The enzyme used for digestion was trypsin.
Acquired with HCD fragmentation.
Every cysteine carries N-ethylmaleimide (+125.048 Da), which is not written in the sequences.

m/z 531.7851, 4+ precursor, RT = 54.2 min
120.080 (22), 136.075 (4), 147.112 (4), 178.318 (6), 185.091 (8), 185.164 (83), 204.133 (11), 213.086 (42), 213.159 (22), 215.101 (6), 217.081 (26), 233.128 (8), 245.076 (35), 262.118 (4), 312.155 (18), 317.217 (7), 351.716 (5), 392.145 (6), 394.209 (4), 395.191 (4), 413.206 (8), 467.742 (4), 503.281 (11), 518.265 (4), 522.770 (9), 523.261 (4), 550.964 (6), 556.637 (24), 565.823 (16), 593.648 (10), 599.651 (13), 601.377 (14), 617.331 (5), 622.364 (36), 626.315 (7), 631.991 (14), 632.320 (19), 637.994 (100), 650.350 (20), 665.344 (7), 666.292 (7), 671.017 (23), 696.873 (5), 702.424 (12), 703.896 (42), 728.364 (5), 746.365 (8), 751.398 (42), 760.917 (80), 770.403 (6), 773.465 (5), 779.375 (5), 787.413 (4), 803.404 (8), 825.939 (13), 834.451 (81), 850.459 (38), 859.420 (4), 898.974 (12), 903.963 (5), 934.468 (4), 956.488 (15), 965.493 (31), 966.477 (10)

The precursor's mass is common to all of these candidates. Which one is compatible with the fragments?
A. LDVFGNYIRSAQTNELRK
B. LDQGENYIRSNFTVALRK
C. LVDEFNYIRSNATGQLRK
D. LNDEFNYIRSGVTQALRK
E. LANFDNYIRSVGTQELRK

LVDEFNYIRSNATGQLRK (C). Match counts for b and y ions: 4 for A, 2 for B, 17 for C, 2 for D and 2 for E.

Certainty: near certain, 99%
Fragment matches: 147.112 is y1, 601.377 is y5, 702.424 is y6, 351.716 is y6^2+, 773.465 is y7, 565.823 is y10^2+, 622.364 is y11^2+, 703.896 is y12^2+, 760.917 is y13^2+, 834.451 is y14^2+, 556.637 is y14^3+, 898.974 is y15^2+, 599.651 is y15^3+, 956.488 is y16^2+, 637.994 is y16^3+, 671.017 is y17^3+, 213.159 is b2, 825.939 is y14-NH3^2+, 185.164 is a2, 215.101 is int VD, 217.081 is int DE-CO, 245.076 is int DE, 262.118 is int FN, 392.145 is int DEF, 120.080 is F immonium, 136.075 is Y immonium